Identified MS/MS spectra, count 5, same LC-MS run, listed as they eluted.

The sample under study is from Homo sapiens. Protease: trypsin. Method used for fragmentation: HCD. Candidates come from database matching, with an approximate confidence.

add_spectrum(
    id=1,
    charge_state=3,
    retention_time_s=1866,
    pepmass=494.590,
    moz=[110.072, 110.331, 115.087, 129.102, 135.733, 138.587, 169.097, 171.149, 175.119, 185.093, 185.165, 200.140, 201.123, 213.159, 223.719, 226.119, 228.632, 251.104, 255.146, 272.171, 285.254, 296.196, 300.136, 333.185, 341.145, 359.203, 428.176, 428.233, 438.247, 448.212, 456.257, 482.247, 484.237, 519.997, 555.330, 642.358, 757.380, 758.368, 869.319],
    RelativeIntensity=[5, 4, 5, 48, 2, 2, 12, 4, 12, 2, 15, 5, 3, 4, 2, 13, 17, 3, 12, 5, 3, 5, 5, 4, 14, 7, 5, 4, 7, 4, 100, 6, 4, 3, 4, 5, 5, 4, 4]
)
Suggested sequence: AKPAMPQDSVPSPR isolated at M+1
Chance of being right: 90%
Interpreted peaks: internal PA at 169.097, y1 at 175.119, internal PS at 185.093, b2 at 200.140, internal PQ at 226.119, y4²⁺ at 228.632, y2-NH3 at 255.146, y2 at 272.171, internal PAM at 300.136, internal PQD at 341.145, y3 at 359.203, internal PQDS at 428.176, internal KPAM at 428.233, y4-H2O at 438.247, y4 at 456.257, b5-NH3 at 482.247, y5 at 555.330, y6 at 642.358, y7 at 757.380

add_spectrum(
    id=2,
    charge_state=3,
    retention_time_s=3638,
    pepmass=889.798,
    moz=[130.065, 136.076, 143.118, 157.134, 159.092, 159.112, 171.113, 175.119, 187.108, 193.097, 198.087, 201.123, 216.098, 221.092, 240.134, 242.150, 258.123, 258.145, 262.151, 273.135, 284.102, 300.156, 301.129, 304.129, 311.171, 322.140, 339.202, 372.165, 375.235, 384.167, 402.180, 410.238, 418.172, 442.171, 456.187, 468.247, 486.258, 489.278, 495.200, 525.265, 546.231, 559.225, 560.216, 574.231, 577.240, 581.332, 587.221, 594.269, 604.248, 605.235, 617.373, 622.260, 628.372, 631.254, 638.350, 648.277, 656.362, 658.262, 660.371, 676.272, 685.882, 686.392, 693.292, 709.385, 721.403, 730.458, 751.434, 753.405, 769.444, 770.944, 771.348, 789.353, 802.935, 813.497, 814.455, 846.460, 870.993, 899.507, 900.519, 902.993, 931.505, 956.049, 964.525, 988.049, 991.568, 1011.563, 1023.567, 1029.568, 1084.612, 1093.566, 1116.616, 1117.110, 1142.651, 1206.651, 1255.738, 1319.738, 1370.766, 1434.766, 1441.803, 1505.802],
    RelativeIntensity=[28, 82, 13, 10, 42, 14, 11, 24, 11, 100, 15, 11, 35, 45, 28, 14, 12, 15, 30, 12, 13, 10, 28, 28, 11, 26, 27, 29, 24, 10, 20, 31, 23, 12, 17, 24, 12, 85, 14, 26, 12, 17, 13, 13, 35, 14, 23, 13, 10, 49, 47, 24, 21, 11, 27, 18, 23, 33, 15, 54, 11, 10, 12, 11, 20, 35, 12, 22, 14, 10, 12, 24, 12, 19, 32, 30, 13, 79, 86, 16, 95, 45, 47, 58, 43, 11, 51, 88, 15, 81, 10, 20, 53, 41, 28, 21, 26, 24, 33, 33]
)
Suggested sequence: GYTNWAIGLSVADLIESM(ox)LKNLSR
Chance of being right: 99%
Interpreted peaks: immonium Y at 136.076, internal IG-CO at 143.118, immonium W at 159.092, internal SV-CO at 159.112, internal IG at 171.113, y1 at 175.119, internal SV at 187.108, a2 at 193.097, internal TN-H2O at 198.087, internal LS at 201.123, internal TN at 216.098, b2 at 221.092, internal GLS-H2O at 240.134, internal AIG at 242.150, internal WA at 258.123, internal GLS at 258.145, y2 at 262.151, internal NW-CO at 273.135, internal ADL at 300.156, internal NW at 301.129, b3-H2O at 304.129, b3 at 322.140, internal NWA at 372.165, y3 at 375.235, internal TNW-H2O at 384.167, internal TNW at 402.180, b4-H2O at 418.172, y4 at 489.278, a5 at 594.269, b5-H2O at 604.248, b5-NH3 at 605.235, y5 at 617.373, b5 at 622.260, y11-CH4SO²⁺ at 628.372, y11²⁺ at 660.371, b6-NH3 at 676.272, y13-CH4SO²⁺ at 721.403, y6 at 730.458, y13²⁺ at 753.405, b7-NH3 at 789.353, y14²⁺ at 802.935, y7-CH4SO at 813.497, y15-CH4SO²⁺ at 814.455, y15²⁺ at 846.460, y16-CH4SO²⁺ at 870.993, y17-CH4SO²⁺ at 899.507, y16²⁺ at 902.993, y17²⁺ at 931.505, y18-CH4SO²⁺ at 956.049, y8 at 964.525, y18²⁺ at 988.049, y19-CH4SO²⁺ at 991.568, y19²⁺ at 1023.567, y9-CH4SO at 1029.568, y20-CH4SO²⁺ at 1084.612, y9 at 1093.566, y20²⁺ at 1116.616, y20²⁺ 13C at 1117.110, y10-CH4SO at 1142.651, y10 at 1206.651, y11-CH4SO at 1255.738, y11 at 1319.738, y12-CH4SO at 1370.766, y12 at 1434.766, y13-CH4SO at 1441.803, y13 at 1505.802

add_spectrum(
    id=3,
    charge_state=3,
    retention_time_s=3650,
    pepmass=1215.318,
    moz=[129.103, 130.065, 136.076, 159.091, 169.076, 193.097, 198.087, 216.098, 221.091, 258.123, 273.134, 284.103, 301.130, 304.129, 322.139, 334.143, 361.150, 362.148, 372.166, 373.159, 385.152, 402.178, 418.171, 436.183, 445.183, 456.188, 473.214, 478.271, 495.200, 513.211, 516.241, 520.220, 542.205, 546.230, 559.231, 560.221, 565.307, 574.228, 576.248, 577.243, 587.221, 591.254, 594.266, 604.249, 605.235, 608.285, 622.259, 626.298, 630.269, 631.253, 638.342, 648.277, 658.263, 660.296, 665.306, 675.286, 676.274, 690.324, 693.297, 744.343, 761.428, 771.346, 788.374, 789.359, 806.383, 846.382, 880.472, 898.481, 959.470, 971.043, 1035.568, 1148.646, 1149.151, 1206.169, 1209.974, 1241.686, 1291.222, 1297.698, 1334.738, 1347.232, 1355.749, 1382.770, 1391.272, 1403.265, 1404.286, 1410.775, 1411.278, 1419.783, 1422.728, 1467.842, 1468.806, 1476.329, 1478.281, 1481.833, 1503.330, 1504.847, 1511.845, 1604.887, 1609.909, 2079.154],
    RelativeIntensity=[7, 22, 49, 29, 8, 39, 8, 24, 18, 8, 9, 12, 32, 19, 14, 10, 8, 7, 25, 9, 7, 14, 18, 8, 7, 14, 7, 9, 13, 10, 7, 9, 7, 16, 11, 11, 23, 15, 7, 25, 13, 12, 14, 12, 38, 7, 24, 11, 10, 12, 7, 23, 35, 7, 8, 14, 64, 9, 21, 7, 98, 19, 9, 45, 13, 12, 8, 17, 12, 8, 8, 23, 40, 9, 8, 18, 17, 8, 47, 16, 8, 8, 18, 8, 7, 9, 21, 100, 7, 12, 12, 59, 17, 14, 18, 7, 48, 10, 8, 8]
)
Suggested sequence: GYTNWAIGLSVADLIESMLKNLSRIHPVSTMVK
Chance of being right: 99%
Interpreted peaks: y1-H2O at 129.103, immonium Y at 136.076, immonium W at 159.091, a2 at 193.097, internal TN-H2O at 198.087, internal TN at 216.098, b2 at 221.091, internal WA at 258.123, internal NW-CO at 273.134, internal NW at 301.130, b3-H2O at 304.129, b3 at 322.139, internal NWA at 372.166, internal TNW at 402.178, b4-H2O at 418.171, b4 at 436.183, internal TNWA at 473.214, y4 at 478.271, y5 at 565.307, a5 at 594.266, b5-H2O at 604.249, b5-NH3 at 605.235, b5 at 622.259, a6 at 665.306, b6-H2O at 675.286, b6-NH3 at 676.274, b6 at 693.297, y7 at 761.428, b7-H2O at 788.374, b7-NH3 at 789.359, b7 at 806.383, b8-NH3 at 846.382, y8-H2O at 880.472, y8 at 898.481, b9-NH3 at 959.470, y17²⁺ at 971.043, y18²⁺ at 1035.568, y20²⁺ at 1148.646, y20²⁺ 13C at 1149.151, y21²⁺ at 1206.169, y22²⁺ at 1241.686, y23²⁺ at 1291.222, y24²⁺ at 1334.738, y25-NH3²⁺ at 1382.770, y25²⁺ at 1391.272, y26-H2O²⁺ at 1410.775, y26-NH3²⁺ at 1411.278, y26²⁺ at 1419.783, y27²⁺ at 1476.329, y13 at 1481.833, y28-NH3²⁺ at 1503.330, y28²⁺ at 1511.845, y29²⁺ at 1604.887, y14 at 1609.909

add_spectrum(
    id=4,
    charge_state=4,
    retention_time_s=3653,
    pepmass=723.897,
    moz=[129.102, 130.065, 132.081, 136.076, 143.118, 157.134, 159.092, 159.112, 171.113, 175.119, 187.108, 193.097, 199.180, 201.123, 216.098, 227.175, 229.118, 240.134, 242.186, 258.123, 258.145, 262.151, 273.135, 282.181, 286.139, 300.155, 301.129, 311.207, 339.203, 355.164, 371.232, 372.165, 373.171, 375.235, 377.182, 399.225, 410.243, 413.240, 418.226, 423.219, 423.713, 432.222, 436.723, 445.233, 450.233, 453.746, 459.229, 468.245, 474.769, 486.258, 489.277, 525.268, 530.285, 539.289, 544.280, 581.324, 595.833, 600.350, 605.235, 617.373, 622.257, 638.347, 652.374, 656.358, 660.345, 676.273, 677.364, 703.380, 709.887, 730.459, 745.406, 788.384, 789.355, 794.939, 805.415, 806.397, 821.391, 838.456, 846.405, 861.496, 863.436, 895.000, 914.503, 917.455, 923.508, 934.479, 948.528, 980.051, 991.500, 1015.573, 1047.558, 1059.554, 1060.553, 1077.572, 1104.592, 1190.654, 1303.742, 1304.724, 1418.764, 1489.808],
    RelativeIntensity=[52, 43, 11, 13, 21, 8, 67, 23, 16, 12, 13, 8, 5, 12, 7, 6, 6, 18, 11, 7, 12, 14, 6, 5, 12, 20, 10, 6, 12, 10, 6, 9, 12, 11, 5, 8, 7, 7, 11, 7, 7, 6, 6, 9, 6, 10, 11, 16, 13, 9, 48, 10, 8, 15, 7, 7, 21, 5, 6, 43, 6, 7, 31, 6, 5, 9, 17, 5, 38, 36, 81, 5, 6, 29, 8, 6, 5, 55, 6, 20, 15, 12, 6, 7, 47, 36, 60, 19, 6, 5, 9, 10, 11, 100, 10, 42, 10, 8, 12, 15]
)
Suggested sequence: LKGYTNWAIGLSVADLIESMLKNLSR
Chance of being right: 98%
Interpreted peaks: immonium Y at 136.076, internal IG-CO at 143.118, immonium W at 159.092, internal SV-CO at 159.112, internal IG at 171.113, y1 at 175.119, internal SV at 187.108, internal LI-CO at 199.180, internal LS at 201.123, internal TN at 216.098, internal LI at 227.175, internal DL at 229.118, internal GLS-H2O at 240.134, b2 at 242.186, internal WA at 258.123, internal GLS at 258.145, y2 at 262.151, internal NW-CO at 273.135, b3-NH3 at 282.181, internal VAD at 286.139, internal ADL at 300.155, internal NW at 301.129, internal NWA at 372.165, internal SVAD at 373.171, y3 at 375.235, internal VADL at 399.225, internal ADLI at 413.240, b7-H2O²⁺ at 423.219, b7-NH3²⁺ at 423.713, b7²⁺ at 432.222, internal KGYT at 450.233, b8-NH3²⁺ at 459.229, y8²⁺ at 474.769, y4 at 489.277, y9²⁺ at 539.289, b10-NH3²⁺ at 544.280, y10²⁺ at 595.833, y5-NH3 at 600.350, y5 at 617.373, y11²⁺ at 652.374, b6 at 677.364, y12²⁺ at 709.887, y6 at 730.459, y13²⁺ at 745.406, y14²⁺ at 794.939, y15²⁺ at 838.456, y7 at 861.496, b7 at 863.436, y16²⁺ at 895.000, y17-H2O²⁺ at 914.503, b8-NH3 at 917.455, y17²⁺ at 923.508, b8 at 934.479, y8 at 948.528, y18²⁺ at 980.051, y19²⁺ at 1015.573, b9 at 1047.558, y9-H2O at 1059.554, y9-NH3 at 1060.553, y9 at 1077.572, b10 at 1104.592, y10 at 1190.654, y11 at 1303.742, y12 at 1418.764, y13 at 1489.808

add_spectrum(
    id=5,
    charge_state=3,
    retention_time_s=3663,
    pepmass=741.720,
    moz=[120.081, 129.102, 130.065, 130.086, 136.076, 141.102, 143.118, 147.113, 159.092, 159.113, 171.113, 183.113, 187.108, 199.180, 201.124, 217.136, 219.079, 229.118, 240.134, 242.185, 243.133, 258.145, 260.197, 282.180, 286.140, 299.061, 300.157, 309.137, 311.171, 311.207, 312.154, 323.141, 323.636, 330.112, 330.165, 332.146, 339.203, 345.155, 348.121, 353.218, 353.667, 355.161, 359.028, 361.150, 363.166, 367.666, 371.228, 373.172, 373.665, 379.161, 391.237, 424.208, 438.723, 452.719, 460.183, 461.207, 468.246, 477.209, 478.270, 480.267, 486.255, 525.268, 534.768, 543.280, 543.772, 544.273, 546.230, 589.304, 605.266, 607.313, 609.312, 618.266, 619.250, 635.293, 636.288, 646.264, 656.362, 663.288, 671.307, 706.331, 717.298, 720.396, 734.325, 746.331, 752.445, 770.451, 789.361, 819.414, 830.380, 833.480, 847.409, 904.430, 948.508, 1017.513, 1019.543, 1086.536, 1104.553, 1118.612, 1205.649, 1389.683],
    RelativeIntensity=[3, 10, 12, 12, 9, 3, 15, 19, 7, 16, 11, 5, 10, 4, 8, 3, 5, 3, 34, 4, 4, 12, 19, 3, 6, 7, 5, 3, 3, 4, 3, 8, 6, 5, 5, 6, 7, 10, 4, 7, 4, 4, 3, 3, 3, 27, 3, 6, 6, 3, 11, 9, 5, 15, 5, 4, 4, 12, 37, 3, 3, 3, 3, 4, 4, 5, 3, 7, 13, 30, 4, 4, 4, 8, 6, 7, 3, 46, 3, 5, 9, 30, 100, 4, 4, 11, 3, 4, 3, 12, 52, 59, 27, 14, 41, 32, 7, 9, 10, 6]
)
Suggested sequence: (ac)-GYTNWAIGLSVADLIESMLK
Chance of being right: 99%
Interpreted peaks: y1-H2O at 129.102, y1-NH3 at 130.086, immonium Y at 136.076, y1 at 147.113, immonium W at 159.092, internal GLS-H2O at 240.134, y2-H2O at 242.185, internal GLS at 258.145, y2 at 260.197, internal VAD at 286.140, internal ADL at 300.157, internal IES-H2O at 312.154, internal ESM-H2O at 330.112, internal IES at 330.165, internal ESM at 348.121, internal YTN-H2O at 361.150, internal IGLS at 371.228, internal SVAD at 373.172, internal YTN at 379.161, y3 at 391.237, b4-H2O at 460.183, internal IESM at 461.207, y4 at 478.270, y5-H2O at 589.304, y5 at 607.313, b5-H2O at 646.264, b6-H2O at 717.298, y6 at 720.396, b7-H2O at 830.380, y7 at 833.480, y8 at 948.508, y9 at 1019.543, y10 at 1118.612, y11 at 1205.649